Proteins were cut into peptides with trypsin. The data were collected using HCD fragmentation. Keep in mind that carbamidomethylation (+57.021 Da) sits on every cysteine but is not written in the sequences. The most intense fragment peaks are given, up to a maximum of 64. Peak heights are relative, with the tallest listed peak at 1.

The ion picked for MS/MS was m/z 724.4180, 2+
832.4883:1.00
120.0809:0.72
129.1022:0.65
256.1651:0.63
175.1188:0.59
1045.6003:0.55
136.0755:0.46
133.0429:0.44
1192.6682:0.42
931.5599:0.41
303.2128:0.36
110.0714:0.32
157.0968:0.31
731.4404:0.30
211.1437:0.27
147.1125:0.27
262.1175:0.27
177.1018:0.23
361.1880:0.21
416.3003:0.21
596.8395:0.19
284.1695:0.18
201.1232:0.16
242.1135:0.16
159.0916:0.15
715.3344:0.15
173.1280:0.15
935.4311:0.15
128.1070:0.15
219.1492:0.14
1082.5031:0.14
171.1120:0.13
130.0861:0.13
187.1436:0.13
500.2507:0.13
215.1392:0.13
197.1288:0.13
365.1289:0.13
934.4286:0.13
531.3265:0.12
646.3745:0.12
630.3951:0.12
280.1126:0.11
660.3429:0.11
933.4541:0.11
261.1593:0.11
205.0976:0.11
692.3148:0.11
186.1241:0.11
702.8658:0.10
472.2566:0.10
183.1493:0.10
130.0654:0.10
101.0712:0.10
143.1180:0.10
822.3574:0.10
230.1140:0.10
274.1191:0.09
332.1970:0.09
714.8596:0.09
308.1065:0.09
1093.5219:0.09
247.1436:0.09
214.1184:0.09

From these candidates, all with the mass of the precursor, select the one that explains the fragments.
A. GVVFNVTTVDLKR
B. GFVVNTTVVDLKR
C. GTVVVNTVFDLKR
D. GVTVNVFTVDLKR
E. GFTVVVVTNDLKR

The answer is GVVFNVTTVDLKR, option A. Matching b and y ions: 14 for A, 8 for B, 4 for C, 8 for D and 5 for E.

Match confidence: very high
Annotated peaks: imm F = 120.08 | a2 = 129.10 | b2 = 157.10 | internal-VT-CO = 173.13 | y1 = 175.12 | internal-NV-CO = 186.12 | internal-VT = 201.12 | internal-NV = 214.12 | internal-VF-CO = 219.15 | internal-VF = 247.14 | b3 = 256.17 | internal-FN = 262.12 | y2 = 303.21 | internal-VFN = 361.19 | y3 = 416.30 | b5-NH3 = 500.25 | y4 = 531.33 | y10(2+) = 596.84 | y5 = 630.40 | y11(2+) = 646.37 | y6 = 731.44 | y7 = 832.49 | y8 = 931.56 | y9 = 1045.60 | y10 = 1192.67